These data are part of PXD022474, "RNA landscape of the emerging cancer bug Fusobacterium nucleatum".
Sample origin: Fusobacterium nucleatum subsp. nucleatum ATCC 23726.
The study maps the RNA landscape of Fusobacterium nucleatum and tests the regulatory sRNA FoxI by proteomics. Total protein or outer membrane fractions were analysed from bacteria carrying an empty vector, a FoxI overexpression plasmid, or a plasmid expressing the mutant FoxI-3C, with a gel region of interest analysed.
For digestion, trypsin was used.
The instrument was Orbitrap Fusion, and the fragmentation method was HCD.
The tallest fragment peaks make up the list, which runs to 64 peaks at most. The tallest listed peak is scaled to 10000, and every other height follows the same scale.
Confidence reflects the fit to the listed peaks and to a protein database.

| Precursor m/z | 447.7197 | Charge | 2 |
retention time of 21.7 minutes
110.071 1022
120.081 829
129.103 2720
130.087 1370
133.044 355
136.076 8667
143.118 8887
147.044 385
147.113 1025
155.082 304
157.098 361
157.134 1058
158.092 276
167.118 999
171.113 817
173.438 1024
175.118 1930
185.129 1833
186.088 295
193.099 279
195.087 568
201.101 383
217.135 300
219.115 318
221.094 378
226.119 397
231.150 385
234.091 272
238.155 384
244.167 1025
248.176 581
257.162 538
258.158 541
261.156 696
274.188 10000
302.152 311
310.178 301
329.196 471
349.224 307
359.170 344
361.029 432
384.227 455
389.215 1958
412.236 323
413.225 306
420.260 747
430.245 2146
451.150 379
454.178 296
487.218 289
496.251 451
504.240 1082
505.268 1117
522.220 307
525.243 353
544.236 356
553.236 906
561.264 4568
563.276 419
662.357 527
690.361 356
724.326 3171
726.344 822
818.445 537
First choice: GIYGN(+0.98)DVR
Match confidence: 0.99
Modified residues: deamidation on N5; Bond coverage: 6 of 7; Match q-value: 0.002
Fragment assignments: [(136.076, "imm. Y"), (143.118, "a2+"), (158.092, "y1-NH3+"), (171.113, "b2+"), (175.118, "y1+"), (193.099, "YG-CO internal"), (221.094, "YG internal"), (257.162, "y2-NH3+"), (274.188, "y2+"), (389.215, "y3+"), (451.150, "YGN(+0.98)D internal"), (487.218, "y4-NH3+"), (504.240, "y4+"), (544.236, "y5-NH3+"), (561.264, "y5+"), (724.326, "y6+")]